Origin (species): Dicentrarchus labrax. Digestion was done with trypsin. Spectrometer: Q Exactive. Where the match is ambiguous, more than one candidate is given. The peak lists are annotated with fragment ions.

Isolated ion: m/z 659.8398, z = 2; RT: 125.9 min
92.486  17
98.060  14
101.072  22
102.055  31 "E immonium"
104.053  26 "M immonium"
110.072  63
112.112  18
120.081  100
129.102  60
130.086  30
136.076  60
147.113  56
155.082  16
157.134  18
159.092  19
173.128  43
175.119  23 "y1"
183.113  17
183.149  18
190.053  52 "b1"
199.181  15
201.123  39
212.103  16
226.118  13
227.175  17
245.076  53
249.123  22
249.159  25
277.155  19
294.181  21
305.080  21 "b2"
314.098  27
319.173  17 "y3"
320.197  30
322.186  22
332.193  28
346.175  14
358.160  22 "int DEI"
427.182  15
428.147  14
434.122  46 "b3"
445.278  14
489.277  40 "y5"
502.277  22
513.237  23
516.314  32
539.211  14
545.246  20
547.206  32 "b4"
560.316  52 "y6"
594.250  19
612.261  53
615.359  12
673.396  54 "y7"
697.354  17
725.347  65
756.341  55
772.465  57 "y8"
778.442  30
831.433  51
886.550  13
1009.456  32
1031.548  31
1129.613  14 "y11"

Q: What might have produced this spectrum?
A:
1. (ac)-M(ox)DEIVIAGISGR, probability 0.99